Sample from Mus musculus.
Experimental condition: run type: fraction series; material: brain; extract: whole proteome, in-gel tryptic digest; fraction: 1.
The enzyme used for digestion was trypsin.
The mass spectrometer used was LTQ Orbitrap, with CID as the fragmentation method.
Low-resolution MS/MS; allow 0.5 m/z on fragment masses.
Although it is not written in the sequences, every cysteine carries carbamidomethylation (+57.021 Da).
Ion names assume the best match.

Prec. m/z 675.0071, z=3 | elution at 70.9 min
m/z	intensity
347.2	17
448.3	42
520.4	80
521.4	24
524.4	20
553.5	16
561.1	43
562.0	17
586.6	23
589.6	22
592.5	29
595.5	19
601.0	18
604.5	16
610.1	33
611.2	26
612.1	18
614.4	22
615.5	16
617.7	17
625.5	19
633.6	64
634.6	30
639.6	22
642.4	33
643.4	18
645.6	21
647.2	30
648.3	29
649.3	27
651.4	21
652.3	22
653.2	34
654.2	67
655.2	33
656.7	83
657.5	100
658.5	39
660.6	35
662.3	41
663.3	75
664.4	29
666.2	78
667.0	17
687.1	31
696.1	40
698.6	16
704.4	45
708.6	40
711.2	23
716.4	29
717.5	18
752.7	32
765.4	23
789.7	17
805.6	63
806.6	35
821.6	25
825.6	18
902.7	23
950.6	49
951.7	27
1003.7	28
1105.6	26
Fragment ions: y4 at 520.4; y5 +I at 633.6; y6 +A at 704.4; y7 +T at 805.6; y13^2 at 711.2; b7 at 716.4; b11 at 1105.6; b11^2 at 553.5; b12^2 +I at 610.1; b13^2 +T at 660.6; b14^2 +A at 696.1; b15^2 +I at 752.7; b12-H2O^2 at 601.0; b14-H2O^2 at 687.1; y4 isotope at 521.4; y5 isotope at 634.6; y7 isotope at 806.6
Putative IDs:
- GLDTTDIGTCAITAIPFEK - 90%
Elemental formula: C88H143N21O31S
Share of listed intensity explained: 30%
Cleavages seen: 7 of 18
Protein: Bridge-like lipid transfer protein family member 1 (Bltp1, A2AAE1)
Organism: Mus musculus
Neutral mass: 2021.999 Da